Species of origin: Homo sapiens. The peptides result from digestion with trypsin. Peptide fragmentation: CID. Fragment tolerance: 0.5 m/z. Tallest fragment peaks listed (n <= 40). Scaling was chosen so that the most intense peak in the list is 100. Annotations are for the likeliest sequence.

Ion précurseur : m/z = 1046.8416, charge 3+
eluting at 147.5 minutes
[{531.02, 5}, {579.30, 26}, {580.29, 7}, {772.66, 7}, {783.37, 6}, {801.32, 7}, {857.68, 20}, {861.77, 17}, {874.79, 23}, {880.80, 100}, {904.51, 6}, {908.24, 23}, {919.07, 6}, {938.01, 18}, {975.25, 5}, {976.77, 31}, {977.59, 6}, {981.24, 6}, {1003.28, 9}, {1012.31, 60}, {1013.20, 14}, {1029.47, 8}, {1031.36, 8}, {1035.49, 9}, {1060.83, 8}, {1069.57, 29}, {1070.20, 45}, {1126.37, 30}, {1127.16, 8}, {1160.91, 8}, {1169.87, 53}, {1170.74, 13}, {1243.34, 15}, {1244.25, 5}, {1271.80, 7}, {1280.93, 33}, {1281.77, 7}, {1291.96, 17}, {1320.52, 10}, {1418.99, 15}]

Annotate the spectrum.
y8^2: 531.02
y4: 579.30
y4 iso1: 580.29
b8-18: 783.37
b8: 801.32
y14^2: 857.68
y22^3: 861.77
y23-18^3 or y23-17^3: 874.79
y23^3: 880.80
y7: 904.51
y15^2: 908.24
y25^3: 938.01
y16^2: 976.77
y17-18^2: 1003.28
y17^2: 1012.31
b20-18^2 or b20-17^2: 1031.36
y18^2: 1069.57
y19^2: 1126.37
y20^2: 1169.87
y21^2: 1243.34
b24-18^2: 1271.80
b24^2: 1280.93
y22^2: 1291.96
y23^2: 1320.52
b26^2: 1418.99

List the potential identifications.
1) (pyro)-QSEGDGPFSIDAHTGLLQLERPLDFEQR (prob. 99%)